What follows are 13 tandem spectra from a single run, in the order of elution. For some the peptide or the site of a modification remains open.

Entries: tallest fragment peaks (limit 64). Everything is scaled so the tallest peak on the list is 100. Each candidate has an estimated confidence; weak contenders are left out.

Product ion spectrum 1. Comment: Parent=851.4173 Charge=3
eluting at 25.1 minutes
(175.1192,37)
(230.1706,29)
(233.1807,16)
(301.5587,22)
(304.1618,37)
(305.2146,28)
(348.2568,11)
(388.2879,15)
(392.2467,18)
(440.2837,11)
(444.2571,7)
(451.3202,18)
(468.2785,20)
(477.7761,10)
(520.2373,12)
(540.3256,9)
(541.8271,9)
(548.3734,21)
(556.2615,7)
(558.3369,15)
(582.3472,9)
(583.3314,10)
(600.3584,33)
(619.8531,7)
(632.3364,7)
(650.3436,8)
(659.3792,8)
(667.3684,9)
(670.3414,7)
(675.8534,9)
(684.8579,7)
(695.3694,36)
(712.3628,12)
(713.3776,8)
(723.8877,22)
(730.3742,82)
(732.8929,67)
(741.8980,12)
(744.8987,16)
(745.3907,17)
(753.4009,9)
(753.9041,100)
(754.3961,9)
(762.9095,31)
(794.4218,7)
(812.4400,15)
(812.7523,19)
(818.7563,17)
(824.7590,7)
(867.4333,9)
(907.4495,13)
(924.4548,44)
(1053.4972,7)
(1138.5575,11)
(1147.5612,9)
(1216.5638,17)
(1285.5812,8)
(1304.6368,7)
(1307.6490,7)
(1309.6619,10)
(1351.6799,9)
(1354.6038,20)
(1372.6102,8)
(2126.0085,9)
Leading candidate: (+304.21)-SGSNK(+304.21)SS(+79.97)YEGHPLSEER
Conf.: good
Lower-ranked matches: (+304.21)-SGSNK(+304.21)S(+79.97)SYEGHPLSEER (speculative)
Matched peaks, taking the likeliest candidate: 730.3742 is y6, 924.4548 is y8, 304.1618 is y2, 175.1192 is y1, 305.2146 is whole tag, 392.2467 is b1, 818.7563 is p-98^3, 1216.5638 is y10, 520.2373 is y4, 712.3628 is y6-18, 867.4333 is y7, 541.8271 is b5^2, 650.3436 is b4, 1372.6102 is y12-98, 1285.5812 is y11-98, 556.2615 is int. PLSEE, 632.3364 is b4-18, 1053.4972 is y9, 619.8531 is b7-98^2, 794.4218 is b10-98^2

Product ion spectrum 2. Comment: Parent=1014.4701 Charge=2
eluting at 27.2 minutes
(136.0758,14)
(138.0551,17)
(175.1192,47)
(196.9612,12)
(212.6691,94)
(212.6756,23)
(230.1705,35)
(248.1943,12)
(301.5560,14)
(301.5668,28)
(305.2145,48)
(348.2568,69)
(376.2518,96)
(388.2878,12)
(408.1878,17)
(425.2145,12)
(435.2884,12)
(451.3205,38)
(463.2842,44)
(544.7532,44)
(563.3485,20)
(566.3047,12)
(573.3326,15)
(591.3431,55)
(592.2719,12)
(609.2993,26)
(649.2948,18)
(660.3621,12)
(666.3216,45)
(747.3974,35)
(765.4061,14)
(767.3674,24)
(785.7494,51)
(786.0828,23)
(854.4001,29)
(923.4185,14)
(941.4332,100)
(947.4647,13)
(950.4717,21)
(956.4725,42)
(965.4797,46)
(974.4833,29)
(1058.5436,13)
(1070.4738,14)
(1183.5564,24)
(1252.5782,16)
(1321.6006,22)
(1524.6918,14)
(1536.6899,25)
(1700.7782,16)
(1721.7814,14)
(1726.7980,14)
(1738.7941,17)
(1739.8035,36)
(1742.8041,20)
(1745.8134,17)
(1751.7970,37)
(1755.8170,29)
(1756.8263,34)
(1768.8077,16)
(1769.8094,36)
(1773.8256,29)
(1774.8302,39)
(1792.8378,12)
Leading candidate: (+304.21)-ASQSS(+79.97)LESSTGPSYSR
Conf.: good
Lower-ranked matches: (+304.21)-ASQS(+79.97)SLESSTGPSYSR (speculative)
Matched peaks, taking the likeliest candidate: 941.4332 is y9, 376.2518 is b1, 348.2568 is a1, 591.3431 is b3, 305.2145 is whole tag, 175.1192 is y1, 965.4797 is p-98^2, 666.3216 is y6, 463.2842 is b2, 747.3974 is b5-98, 854.4001 is y8, 609.2993 is y5, 767.3674 is y7, 1183.5564 is y11, 563.3485 is a3, 649.2948 is y6-17, 408.1878 is y3-17, 1252.5782 is y12-98, 573.3326 is b3-18, 136.0758 is imm(Y), 1070.4738 is y10, 923.4185 is y9-18, 425.2145 is y3, 435.2884 is a2, 660.3621 is b4-18

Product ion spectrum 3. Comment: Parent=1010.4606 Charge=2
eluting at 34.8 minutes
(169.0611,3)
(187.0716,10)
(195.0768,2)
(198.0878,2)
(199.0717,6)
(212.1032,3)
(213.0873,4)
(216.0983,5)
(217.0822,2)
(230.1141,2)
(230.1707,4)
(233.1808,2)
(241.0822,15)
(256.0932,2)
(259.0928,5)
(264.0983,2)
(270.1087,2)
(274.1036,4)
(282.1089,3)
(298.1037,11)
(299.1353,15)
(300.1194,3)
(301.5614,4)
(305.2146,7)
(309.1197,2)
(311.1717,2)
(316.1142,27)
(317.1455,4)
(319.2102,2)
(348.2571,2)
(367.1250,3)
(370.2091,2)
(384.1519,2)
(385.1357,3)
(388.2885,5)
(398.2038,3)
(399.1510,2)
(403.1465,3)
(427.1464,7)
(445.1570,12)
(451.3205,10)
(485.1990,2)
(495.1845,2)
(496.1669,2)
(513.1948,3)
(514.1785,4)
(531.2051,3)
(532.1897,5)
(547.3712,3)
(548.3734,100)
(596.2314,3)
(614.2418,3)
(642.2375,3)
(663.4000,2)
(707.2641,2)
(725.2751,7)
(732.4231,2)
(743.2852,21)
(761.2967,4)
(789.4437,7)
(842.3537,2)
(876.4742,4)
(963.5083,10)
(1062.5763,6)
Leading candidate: (+42.01)-SEGESQTVVSSGS(+79.97)DPK(+304.21)
Conf.: good
Lower-ranked matches: none in contention
Matched peaks: 548.3734 is y2, 316.1142 is b3, 743.2852 is b7-18, 241.0822 is b2-18, 299.1353 is int. SQT-18, 445.1570 is b4, 298.1037 is b3-18, 963.5083 is y7-98, 187.0716 is int. EG, 451.3205 is y1, 789.4437 is y5-98, 305.2146 is whole tag, 427.1464 is b4-18, 1062.5763 is y8-98, 199.0717 is int. ES-18, 259.0928 is b2, 532.1897 is b5, 216.0983 is int. SQ, 514.1785 is b5-18, 274.1036 is int. GES, 876.4742 is y6-98, 761.2967 is b7, 213.0873 is int. DP, 317.1455 is int. SQT, 212.1032 is int. QT-18, 169.0611 is int. EG-18, 642.2375 is b6-18, 403.1465 is int. EGES, 842.3537 is b8-18, 256.0932 is int. GES-18, 230.1141 is int. QT, 198.0878 is int. SQ-18, 217.0822 is int. ES, 732.4231 is y4-98, 663.4000 is y3

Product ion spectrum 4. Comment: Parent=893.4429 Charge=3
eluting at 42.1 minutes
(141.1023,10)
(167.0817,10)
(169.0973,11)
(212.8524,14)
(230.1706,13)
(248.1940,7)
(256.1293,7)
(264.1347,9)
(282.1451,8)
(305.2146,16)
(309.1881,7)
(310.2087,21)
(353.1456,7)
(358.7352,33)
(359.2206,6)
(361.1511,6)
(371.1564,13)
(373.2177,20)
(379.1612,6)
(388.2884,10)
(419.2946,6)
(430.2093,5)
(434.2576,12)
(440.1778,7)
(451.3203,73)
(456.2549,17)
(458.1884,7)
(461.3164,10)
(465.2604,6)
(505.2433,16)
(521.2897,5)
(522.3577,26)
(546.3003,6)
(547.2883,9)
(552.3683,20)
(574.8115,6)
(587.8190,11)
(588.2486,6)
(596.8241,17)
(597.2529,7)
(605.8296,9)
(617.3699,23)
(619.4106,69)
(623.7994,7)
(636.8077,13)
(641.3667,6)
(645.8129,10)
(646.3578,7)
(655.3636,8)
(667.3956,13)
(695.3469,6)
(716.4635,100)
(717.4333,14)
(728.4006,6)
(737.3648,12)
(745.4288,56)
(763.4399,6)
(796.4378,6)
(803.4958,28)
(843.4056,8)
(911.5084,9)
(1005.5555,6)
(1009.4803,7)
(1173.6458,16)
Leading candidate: (+304.21)-RSS(+79.97)QPS(+79.97)PTTVPASDSPPAK(+304.21)
Conf.: tentative
Lower-ranked matches: (+304.21)-RS(+79.97)SQPS(+79.97)PTTVPASDSPPAK(+304.21) (tentative)
Matched peaks, taking the likeliest candidate: 716.4635 is y4, 451.3203 is y1, 619.4106 is y3, 745.4288 is b4-98, 358.7352 is y4^2, 803.4958 is y5, 522.3577 is y2, 617.3699 is b3-98, 310.2087 is y3^2, 373.2177 is b4-98^2, 1173.6458 is y9, 505.2433 is b6-98^2, 305.2146 is whole tag, 371.1564 is int. PASD, 169.0973 is int. PA, 141.1023 is int. PA-28, 461.3164 is b1, 264.1347 is int. SPP-18, 843.4056 is b4, 282.1451 is int. SPP, 256.1293 is int. PAS, 458.1884 is int. PASDS, 309.1881 is b3-98^2, 1009.4803 is b6-98, 1005.5555 is y7

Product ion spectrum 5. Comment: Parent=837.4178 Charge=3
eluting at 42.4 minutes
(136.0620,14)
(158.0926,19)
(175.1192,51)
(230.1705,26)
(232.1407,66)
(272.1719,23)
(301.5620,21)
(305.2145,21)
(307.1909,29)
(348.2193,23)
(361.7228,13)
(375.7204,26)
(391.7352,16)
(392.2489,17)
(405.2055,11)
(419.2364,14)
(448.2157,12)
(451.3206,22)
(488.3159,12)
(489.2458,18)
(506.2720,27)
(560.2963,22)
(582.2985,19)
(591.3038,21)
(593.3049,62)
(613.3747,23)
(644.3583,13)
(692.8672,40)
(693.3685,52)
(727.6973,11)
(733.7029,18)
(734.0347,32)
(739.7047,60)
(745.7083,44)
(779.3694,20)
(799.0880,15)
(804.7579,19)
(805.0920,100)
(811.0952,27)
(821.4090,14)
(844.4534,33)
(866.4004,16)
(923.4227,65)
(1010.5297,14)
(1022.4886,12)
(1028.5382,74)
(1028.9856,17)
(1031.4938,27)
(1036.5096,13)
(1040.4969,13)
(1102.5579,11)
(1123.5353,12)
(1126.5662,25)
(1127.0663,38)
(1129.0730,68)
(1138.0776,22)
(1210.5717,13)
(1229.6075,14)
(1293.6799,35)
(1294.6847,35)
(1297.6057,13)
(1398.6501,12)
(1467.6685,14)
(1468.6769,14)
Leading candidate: (+304.21)-SGGGSGGGAARPVS(+79.97)PSPSVLSEGR
Conf.: good
Lower-ranked matches: none in contention
Matched peaks: 1028.5382 is y10, 232.1407 is y2, 693.3685 is b14-98^2 iso1, 175.1192 is y1, 692.8672 is b14-98^2, 1294.6847 is y13-98 iso1, 1293.6799 is y13-98, 844.4534 is y8, 1031.4938 is y22^2, 560.2963 is b11^2, 305.2145 is whole tag, 804.7579 is p-98^3, 158.0926 is y1-17, 392.2489 is b1, 821.4090 is b8, 1010.5297 is y10-18, 1022.4886 is y22-18^2, 448.2157 is y4, 1102.5579 is b11-17

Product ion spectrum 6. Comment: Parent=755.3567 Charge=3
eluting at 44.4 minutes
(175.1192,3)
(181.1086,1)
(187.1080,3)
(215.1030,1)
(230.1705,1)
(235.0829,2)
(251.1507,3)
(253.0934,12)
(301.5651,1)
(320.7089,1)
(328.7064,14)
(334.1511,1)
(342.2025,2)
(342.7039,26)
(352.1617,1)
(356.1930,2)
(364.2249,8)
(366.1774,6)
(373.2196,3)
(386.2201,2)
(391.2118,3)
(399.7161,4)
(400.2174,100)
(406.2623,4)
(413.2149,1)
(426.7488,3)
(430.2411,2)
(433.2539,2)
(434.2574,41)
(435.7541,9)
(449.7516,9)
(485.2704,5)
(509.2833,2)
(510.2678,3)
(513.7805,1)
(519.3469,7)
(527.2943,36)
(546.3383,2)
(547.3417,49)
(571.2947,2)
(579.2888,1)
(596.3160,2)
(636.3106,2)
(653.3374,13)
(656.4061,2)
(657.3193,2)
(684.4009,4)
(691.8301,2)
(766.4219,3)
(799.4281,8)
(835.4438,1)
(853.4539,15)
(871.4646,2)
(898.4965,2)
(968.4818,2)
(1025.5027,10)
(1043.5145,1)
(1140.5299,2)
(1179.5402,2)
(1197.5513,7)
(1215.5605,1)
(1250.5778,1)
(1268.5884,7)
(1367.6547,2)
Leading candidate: (+304.21)-EIHDVAGDGDSLGS(+79.97)PGPTR
Conf.: firm
Lower-ranked matches: none in contention
Matched peaks: 400.2174 is b4^2, 547.3417 is b2, 434.2574 is b1, 527.2943 is y5, 342.7039 is b3^2, 853.4539 is y9-98, 653.3374 is y7-98, 253.0934 is int. HD, 1025.5027 is y11-98, 449.7516 is b5^2, 799.4281 is b4, 1197.5513 is y13-98, 1268.5884 is y14-98, 519.3469 is a2, 366.1774 is int. IHD, 485.2704 is b6^2, 684.4009 is b3, 406.2623 is a1, 510.2678 is y5-17, 766.4219 is y8-98, 391.2118 is b4-18^2, 175.1192 is y1, 251.1507 is int. IH, 187.1080 is int. DV-28, 373.2196 is y3, 968.4818 is y10-98, 898.4965 is b5, 571.2947 is b8^2, 657.3193 is b10^2, 1140.5299 is y12-98, 356.1930 is y3-17, 430.2411 is y4, 596.3160 is y6-98, 1367.6547 is y15-98, 656.4061 is a3, 509.2833 is y5-18, 691.8301 is b11-18^2, 215.1030 is int. DV, 413.2149 is y4-17, 352.1617 is int. HDV, 513.7805 is b7^2

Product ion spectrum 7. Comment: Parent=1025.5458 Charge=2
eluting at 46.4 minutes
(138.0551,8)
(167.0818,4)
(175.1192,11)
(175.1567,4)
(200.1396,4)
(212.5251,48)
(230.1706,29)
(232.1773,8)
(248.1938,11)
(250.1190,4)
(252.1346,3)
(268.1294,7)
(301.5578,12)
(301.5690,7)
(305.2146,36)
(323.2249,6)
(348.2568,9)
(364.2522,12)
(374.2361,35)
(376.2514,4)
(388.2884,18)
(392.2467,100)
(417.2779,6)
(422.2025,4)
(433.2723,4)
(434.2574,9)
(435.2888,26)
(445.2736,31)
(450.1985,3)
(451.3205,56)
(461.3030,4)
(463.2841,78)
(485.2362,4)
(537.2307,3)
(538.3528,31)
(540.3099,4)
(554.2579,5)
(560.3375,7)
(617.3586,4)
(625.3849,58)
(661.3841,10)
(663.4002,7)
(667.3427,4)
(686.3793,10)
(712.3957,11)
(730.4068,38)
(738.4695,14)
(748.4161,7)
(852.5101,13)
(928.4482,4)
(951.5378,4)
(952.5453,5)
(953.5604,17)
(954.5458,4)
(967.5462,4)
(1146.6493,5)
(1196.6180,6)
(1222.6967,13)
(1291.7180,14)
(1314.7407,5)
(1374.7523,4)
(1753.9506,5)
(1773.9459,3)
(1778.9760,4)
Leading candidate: (+304.21)-SAPTS(+79.97)PTATNISSK(+304.21)
Conf.: good
Lower-ranked matches: none in contention
Matched peaks: 392.2467 is b1, 463.2841 is b2, 625.3849 is y3, 451.3205 is y1, 730.4068 is b5-98, 305.2146 is whole tag, 445.2736 is b2-18, 538.3528 is y2, 435.2888 is a2, 953.5604 is y6, 1291.7180 is y10-98, 738.4695 is y4, 1222.6967 is y9, 852.5101 is y5, 364.2522 is a1, 661.3841 is b4, 560.3375 is b3, 485.2362 is int. PTATN

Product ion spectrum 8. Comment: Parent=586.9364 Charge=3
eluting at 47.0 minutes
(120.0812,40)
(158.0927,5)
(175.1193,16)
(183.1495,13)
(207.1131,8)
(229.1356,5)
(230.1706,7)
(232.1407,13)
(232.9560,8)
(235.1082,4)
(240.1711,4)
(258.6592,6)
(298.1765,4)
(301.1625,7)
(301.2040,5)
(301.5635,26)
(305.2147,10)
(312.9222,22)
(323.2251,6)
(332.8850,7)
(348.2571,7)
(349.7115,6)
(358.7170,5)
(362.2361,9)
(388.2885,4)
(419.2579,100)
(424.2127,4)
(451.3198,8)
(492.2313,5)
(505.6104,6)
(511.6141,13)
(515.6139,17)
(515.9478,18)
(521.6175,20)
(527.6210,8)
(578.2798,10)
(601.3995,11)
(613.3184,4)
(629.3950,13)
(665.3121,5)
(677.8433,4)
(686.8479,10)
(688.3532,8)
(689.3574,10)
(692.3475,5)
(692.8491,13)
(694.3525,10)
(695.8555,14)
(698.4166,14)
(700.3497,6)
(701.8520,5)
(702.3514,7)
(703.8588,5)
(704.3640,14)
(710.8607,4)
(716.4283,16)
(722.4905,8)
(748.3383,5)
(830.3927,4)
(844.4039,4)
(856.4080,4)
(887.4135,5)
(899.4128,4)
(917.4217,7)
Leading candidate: (+304.21)-GGPISFSSS(+79.97)RS(+79.97)GR
Conf.: speculative
Lower-ranked matches: (+304.21)-GGPISFS(+79.97)SSRS(+79.97)GR (speculative); (+304.21)-GGPISFSS(+79.97)SRS(+79.97)GR (speculative)
Matched peaks, taking the likeliest candidate: 419.2579 is b2, 120.0812 is imm(F), 175.1193 is y1, 716.4283 is b5, 698.4166 is b5-18, 629.3950 is b4, 232.1407 is y2, 601.3995 is a4, 305.2147 is whole tag, 362.2361 is b1, 301.1625 is y3-98, 158.0927 is y1-17, 229.1356 is y4-98^2, 298.1765 is int. PIS

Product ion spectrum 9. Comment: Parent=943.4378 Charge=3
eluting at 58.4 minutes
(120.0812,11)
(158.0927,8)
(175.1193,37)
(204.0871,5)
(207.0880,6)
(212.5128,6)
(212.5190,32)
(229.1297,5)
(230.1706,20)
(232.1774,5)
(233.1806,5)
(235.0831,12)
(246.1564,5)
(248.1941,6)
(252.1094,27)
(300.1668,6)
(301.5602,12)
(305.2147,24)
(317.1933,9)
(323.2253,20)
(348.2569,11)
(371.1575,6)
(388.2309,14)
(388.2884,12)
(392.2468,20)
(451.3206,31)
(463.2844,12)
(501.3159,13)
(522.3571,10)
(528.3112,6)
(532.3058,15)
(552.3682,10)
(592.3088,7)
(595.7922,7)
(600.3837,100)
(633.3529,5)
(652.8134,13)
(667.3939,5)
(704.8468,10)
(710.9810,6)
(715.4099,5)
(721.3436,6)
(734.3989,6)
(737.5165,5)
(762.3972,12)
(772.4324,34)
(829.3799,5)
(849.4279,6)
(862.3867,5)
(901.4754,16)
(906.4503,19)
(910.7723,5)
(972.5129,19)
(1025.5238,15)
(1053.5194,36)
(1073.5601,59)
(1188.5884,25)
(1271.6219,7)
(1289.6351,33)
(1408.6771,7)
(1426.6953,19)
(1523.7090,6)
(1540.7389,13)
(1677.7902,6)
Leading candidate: (+304.21)-SAS(+79.97)TESGFHNHTDTAEGDVLAAAR
Conf.: fair
Lower-ranked matches: (+304.21)-SAST(+79.97)ESGFHNHTDTAEGDVLAAAR (speculative); (+304.21)-SASTES(+79.97)GFHNHTDTAEGDVLAAAR (speculative)
Matched peaks, taking the likeliest candidate: 600.3837 is y6, 1073.5601 is y11, 175.1193 is y1, 1053.5194 is b8-98, 772.4324 is y8, 1289.6351 is y13, 252.1094 is int. HN, 1188.5884 is y12, 305.2147 is whole tag, 392.2468 is b1, 1426.6953 is y14, 906.4503 is b7-98, 972.5129 is y10, 901.4754 is y9, 532.3058 is b3-98, 388.2309 is y4, 1540.7389 is y15, 652.8134 is b10-98^2, 501.3159 is y5, 762.3972 is b5-98, 463.2844 is b2, 120.0812 is imm(F), 704.8468 is y14-18^2, 317.1933 is y3, 158.0927 is y1-17, 595.7922 is b9-98^2, 1408.6771 is y14-18, 1271.6219 is y13-18, 300.1668 is y3-17, 1523.7090 is y15-17, 721.3436 is b11-98^2, 1677.7902 is y16, 849.4279 is b6-98, 633.3529 is b4-98, 829.3799 is b13-98^2, 910.7723 is p-98^3, 715.4099 is y7, 229.1297 is y2-17, 246.1564 is y2

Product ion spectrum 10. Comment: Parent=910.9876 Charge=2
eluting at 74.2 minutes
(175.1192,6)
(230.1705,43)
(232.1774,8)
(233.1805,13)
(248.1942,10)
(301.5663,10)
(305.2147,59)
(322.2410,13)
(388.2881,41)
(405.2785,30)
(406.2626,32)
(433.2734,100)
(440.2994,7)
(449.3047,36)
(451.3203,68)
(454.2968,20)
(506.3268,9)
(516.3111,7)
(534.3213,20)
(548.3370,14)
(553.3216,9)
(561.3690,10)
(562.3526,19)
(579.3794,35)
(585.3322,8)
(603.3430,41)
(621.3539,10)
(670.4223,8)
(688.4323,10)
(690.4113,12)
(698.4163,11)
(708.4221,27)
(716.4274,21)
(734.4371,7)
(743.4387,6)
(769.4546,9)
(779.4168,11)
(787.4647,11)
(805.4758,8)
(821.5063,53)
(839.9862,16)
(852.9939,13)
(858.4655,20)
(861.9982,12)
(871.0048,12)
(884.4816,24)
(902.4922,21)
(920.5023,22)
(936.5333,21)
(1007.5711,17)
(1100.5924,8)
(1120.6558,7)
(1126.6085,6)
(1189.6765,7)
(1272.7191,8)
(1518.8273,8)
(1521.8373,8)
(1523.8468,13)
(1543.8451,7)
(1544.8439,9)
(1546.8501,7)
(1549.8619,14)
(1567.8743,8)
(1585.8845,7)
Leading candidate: (+304.21)-QTS(+79.97)LADLEQK(+304.21)
Conf.: firm
Lower-ranked matches: none in contention
Matched peaks: 433.2734 is b1, 451.3203 is y1, 305.2147 is whole tag, 821.5063 is y4, 603.3430 is b3-98, 579.3794 is y2, 405.2785 is a1, 708.4221 is y3, 902.4922 is b6-98, 716.4274 is b4-98, 936.5333 is y5, 534.3213 is b2, 562.3526 is y2-17, 1007.5711 is y6, 861.9982 is p-98^2, 690.4113 is y3-18, 787.4647 is b5-98, 561.3690 is y2-18, 506.3268 is a2, 516.3111 is b2-18, 1189.6765 is y8-98, 1120.6558 is y7

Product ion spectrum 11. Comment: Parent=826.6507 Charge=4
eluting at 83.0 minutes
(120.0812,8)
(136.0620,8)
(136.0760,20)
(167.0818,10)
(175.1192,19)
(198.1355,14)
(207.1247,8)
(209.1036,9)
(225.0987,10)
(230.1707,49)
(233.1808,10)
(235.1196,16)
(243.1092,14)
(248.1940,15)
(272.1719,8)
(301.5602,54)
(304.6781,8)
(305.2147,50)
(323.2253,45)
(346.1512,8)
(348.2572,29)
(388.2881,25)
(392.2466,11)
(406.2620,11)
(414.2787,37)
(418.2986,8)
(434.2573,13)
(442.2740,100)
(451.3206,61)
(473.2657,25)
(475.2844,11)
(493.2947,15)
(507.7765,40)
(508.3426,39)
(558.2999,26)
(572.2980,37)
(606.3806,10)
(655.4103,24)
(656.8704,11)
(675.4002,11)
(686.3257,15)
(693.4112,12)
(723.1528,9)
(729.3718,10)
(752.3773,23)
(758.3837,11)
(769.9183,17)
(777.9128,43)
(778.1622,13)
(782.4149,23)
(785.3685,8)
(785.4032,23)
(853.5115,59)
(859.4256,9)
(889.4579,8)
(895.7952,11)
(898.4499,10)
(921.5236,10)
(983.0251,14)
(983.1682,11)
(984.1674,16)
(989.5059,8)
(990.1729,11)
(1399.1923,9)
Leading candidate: (+304.21)-HPSYRS(+79.97)EPSLEPESFRS(+79.97)PTFGK(+304.21)
Conf.: fair
Lower-ranked matches: (+304.21)-HPSYRS(+79.97)EPSLEPES(+79.97)FRSPTFGK(+304.21) (speculative)
Matched peaks, taking the likeliest candidate: 442.2740 is b1, 451.3206 is y1, 853.5115 is y5, 305.2147 is whole tag, 507.7765 is b6-98^2, 508.3426 is y2, 572.2980 is b7-98^2, 414.2787 is a1, 473.2657 is b5^2, 655.4103 is y3, 785.4032 is b11-98^2, 136.0760 is imm(Y), 769.9183 is y11-98^2, 983.0251 is y15-98^2, 656.8704 is y9-98^2, 898.4499 is b13-98^2, 120.0812 is imm(F), 304.6781 is b3-18^2

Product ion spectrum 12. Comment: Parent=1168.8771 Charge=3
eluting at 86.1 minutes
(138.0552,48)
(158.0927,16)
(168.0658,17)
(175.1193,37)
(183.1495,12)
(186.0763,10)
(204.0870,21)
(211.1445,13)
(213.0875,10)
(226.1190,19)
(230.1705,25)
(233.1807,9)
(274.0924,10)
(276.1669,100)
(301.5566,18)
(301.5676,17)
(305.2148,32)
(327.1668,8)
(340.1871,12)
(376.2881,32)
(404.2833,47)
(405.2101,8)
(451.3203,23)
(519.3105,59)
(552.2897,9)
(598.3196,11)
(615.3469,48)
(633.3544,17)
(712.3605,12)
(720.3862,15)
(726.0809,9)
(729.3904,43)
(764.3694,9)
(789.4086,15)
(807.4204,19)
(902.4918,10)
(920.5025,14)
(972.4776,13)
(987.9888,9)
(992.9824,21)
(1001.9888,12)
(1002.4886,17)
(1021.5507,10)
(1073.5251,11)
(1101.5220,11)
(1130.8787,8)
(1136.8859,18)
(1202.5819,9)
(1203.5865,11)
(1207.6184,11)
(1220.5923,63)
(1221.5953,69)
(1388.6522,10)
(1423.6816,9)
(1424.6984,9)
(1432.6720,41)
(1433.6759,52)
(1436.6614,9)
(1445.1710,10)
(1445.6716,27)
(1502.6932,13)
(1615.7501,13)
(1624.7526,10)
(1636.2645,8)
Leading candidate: (+304.21)-VDNSSLTGESEPQTRS(+79.97)PDFTNENPLETR
Conf.: fair
Lower-ranked matches: (+304.21)-VDNSSLTGES(+79.97)EPQTRSPDFTNENPLETR (speculative); (+304.21)-VDNSSLTGESEPQT(+79.97)RSPDFTNENPLETR (speculative)
Matched peaks, taking the likeliest candidate: 276.1669 is y2, 1221.5953 is y10 iso1, 1220.5923 is y10, 519.3105 is b2, 1433.6759 is y12 iso1, 615.3469 is y5, 404.2833 is b1, 729.3904 is y6, 1432.6720 is y12, 175.1193 is y1, 376.2881 is a1, 305.2148 is whole tag, 1445.6716 is b24-98^2 iso1, 226.1190 is int. PQ, 807.4204 is b5, 633.3544 is b3, 158.0927 is y1-17, 789.4086 is b5-18, 720.3862 is b4, 920.5025 is b6, 972.4776 is y8, 211.1445 is int. PL, 340.1871 is int. PLE, 712.3605 is y6-17, 183.1495 is int. PL-28, 1207.6184 is b9, 598.3196 is y5-17, 1073.5251 is y9, 1203.5865 is y10-18 iso1, 213.0875 is int. PD, 1021.5507 is b7, 902.4918 is b6-18, 1445.1710 is b24-98^2, 1423.6816 is b11, 1202.5819 is y10-18, 987.9888 is b16-98^2, 327.1668 is int. PQT, 405.2101 is y3

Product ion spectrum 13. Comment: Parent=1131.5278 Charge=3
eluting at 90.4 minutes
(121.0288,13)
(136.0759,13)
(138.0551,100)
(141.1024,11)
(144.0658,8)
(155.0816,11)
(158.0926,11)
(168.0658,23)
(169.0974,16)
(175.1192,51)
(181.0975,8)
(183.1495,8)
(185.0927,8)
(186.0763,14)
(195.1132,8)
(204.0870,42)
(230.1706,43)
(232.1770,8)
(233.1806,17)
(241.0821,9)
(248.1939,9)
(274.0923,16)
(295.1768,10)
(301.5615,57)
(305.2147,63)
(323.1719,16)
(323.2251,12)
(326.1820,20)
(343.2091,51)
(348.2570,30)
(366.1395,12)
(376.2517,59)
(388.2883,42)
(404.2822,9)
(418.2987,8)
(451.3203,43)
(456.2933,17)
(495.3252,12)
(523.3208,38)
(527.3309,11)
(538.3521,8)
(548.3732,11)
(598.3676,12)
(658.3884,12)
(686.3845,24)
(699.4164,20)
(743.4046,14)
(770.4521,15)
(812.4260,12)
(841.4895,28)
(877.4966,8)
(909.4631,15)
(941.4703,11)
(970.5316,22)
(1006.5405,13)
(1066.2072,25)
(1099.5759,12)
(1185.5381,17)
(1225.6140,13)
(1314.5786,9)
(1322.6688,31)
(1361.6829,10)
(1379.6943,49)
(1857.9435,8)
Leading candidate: (+304.21)-AFYGS(+79.97)EEDEAK(+304.21)GPGS(+79.97)EEAATAALPAR
Conf.: firm
Lower-ranked matches: none in contention
Matched peaks: 305.2147 is whole tag, 376.2517 is b1, 175.1192 is y1, 343.2091 is y3, 1379.6943 is y15-98, 523.3208 is b2, 1322.6688 is y14-98, 348.2570 is a1, 841.4895 is y9, 686.3845 is b3, 970.5316 is y10, 326.1820 is y3-17, 699.4164 is y7, 1185.5381 is b8-98, 456.2933 is y4, 169.0974 is int. PA, 770.4521 is y8, 909.4631 is b11-98^2, 743.4046 is b4, 1225.6140 is y13-98, 136.0759 is imm(Y), 1006.5405 is y18-98^2, 812.4260 is b5-98, 658.3884 is a3, 598.3676 is y6, 1099.5759 is y11, 495.3252 is a2, 158.0926 is y1-17, 155.0816 is int. GP, 941.4703 is b6-98, 141.1024 is int. PA-28, 527.3309 is y5, 1314.5786 is b9-98

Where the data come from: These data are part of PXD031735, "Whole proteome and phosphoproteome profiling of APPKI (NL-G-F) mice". The sample was prepared from Mus musculus. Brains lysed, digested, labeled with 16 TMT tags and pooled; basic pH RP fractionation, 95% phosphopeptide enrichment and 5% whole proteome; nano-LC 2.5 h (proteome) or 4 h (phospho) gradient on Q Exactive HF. Protease for the digest: trypsin. Precursors were fragmented using HCD; instrument: Q Exactive HF.